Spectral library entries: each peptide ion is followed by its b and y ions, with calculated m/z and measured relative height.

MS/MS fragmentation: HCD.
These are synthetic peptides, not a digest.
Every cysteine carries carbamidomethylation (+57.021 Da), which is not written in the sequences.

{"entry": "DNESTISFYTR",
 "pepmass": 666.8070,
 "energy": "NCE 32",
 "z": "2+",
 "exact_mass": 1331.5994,
 "peaks": [[175.119,130,"y1"],[230.077,542,"b2"],[276.167,82,"y2"],[359.120,218,"b3"],[439.230,155,"y3"],[446.152,31,"b4"],[547.199,20,"b5"],[586.298,224,"y4"],[673.330,999,"y5"],[786.414,809,"y6"],[887.462,480,"y7"],[974.494,589,"y8"],[1103.537,161,"y9"]]}

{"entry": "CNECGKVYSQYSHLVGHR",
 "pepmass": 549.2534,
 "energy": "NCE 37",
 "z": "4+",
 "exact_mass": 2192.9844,
 "peaks": [[175.119,999,"y1"],[275.081,157,"b2"],[359.709,193,"y6^2+"],[369.199,629,"y3"],[468.268,646,"y4"],[484.757,121,"y8^2+"],[548.786,240,"y9^2+"],[581.352,678,"y5"],[592.302,725,"y10^2+"],[673.834,476,"y11^2+"],[718.411,220,"y6"],[723.368,362,"y12^2+"],[805.443,514,"y7"],[968.506,378,"y8"]]}

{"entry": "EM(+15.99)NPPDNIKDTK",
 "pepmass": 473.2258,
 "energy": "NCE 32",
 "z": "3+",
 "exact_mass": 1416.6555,
 "peaks": [[147.113,104,"y1"],[246.145,3,"y4^2+"],[248.160,636,"y2"],[277.085,100,"b2"],[302.687,7,"y5^2+"],[359.708,17,"y6^2+"],[363.187,77,"y3"],[391.128,33,"b3"],[417.222,18,"y7^2+"],[465.748,327,"y8^2+"],[488.181,6,"b4"],[491.282,83,"y4"],[514.275,999,"y9^2+"],[571.296,56,"y10^2+"],[604.366,25,"y5"],[636.282,8,"b11^2+"],[718.409,53,"y6"],[814.304,4,"b7"],[833.436,64,"y7"],[930.489,284,"y8"],[1027.542,25,"y9"],[1055.483,5,"b9"]]}

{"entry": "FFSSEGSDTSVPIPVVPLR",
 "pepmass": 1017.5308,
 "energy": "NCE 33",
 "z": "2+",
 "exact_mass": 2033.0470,
 "peaks": [[175.119,165,"y1"],[295.144,148,"b2"],[382.176,53,"b3"],[385.256,379,"y3"],[484.324,130,"y4"],[589.369,19,"y11^2+"],[680.445,635,"y6"],[793.529,29,"y7"],[890.582,999,"y8"],[989.651,101,"y9"],[1076.683,107,"y10"],[1177.730,94,"y11"],[1292.757,80,"y12"],[1379.789,58,"y13"],[1436.811,120,"y14"],[1565.853,33,"y15"],[1652.885,21,"y16"],[1739.917,25,"y17"]]}

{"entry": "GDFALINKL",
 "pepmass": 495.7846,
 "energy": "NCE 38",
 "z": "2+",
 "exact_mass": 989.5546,
 "peaks": [[132.102,112,"y1"],[173.056,273,"b2"],[260.197,944,"y2"],[300.708,14,"y5^2+"],[320.124,944,"b3"],[374.240,999,"y3"],[391.161,320,"b4"],[487.324,431,"y4"],[504.245,83,"b5"],[600.408,319,"y5"],[617.329,6,"b6"],[671.445,215,"y6"],[818.513,22,"y7"]]}

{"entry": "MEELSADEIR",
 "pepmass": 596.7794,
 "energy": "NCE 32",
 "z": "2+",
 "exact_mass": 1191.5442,
 "peaks": [[175.119,115,"y1"],[261.090,589,"b2"],[288.203,185,"y2"],[345.674,6,"y6^2+"],[390.133,406,"b3"],[402.217,5,"y7^2+"],[417.246,153,"y3"],[503.217,30,"b4"],[532.273,153,"y4"],[603.310,292,"y5"],[690.342,999,"y6"],[803.426,533,"y7"],[932.468,842,"y8"],[1061.511,243,"y9"]]}

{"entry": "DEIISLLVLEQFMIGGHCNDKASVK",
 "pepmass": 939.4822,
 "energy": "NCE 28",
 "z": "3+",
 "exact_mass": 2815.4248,
 "peaks": [[147.113,177,"y1"],[245.077,968,"b2"],[358.161,725,"b3"],[471.245,292,"b4"],[558.267,183,"y10^2+"],[558.277,183,"b5"],[782.374,279,"y14^2+"],[846.403,190,"y15^2+"],[910.925,611,"y16^2+"],[921.446,357,"y8"],[967.467,737,"y17^2+"],[1017.001,824,"y18^2+"],[1073.543,999,"y19^2+"],[1172.548,267,"y11"],[1173.601,901,"y21^2+"],[1230.143,698,"y22^2+"],[1563.741,190,"y14"]]}